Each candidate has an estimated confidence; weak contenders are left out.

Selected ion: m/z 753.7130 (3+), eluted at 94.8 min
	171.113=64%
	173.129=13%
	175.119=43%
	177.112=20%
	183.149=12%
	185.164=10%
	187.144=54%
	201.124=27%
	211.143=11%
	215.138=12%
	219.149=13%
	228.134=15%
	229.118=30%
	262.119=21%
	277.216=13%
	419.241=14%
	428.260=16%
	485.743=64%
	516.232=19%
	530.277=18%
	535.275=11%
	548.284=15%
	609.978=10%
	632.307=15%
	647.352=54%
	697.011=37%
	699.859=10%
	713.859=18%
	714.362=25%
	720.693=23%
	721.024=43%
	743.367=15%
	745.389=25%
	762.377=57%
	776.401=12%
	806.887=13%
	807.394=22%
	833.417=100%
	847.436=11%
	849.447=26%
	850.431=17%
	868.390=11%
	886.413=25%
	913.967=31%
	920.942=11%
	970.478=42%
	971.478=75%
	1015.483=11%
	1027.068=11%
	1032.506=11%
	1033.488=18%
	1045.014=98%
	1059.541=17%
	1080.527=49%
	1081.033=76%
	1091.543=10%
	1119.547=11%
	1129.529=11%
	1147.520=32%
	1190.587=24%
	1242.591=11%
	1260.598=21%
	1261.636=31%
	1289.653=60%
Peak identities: y1 +R = 175.119; y3 +LM = 419.241; y4 +E = 548.284; y5 +V = 647.352; y6 +D = 762.377; y7 +A = 833.417; y8 +H = 970.478; y8++ = 485.743; y9++ +V = 535.275; y12++ +REM = 743.367; y14++ +LV = 849.447; y15++ +E = 913.967; y16++ +D = 971.478; y17++ +F = 1045.014; y17+++ = 697.011; y18++ +A = 1080.527; y18+++ = 720.693; b2 +VA = 171.113; b9 = 1059.541; b9++ = 530.277; b10 +M = 1190.587; b11 +V = 1289.653; b12++ +H = 713.859; b14++ +AD = 806.887; b16++ +VE = 920.942; int(VE-CO) = 201.124; int(VE) = 229.118; b12++ iso1 = 714.362; y18+++ iso1 = 721.024; b14++ iso1 = 807.394; y18++ iso1 = 1081.033
Peptide: VAFDELVREMVHADVELMR
Estimated probability: 0.99
Calculated monoisotopic mass: 2258.1188 Da
Mass error: -0.7 ppm
Intensity explained: 69%
Cleavages seen: 15 of 18
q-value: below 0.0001
Species: Homo sapiens
Precursor neutral mass: 2258.117 Da
Order not fixed by the main ion series: L6-V7, R8-E9, L17-M18

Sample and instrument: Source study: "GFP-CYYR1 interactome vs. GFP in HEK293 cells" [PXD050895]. Species sampled: Homo sapiens. The sample: strain: HEK293; material: cell lysate; extract: GFP-Trap affinity pull-down. Proteins were cut into peptides with trypsin. Acquisition details: instrument Q Exactive HF-X, fragmentation HCD.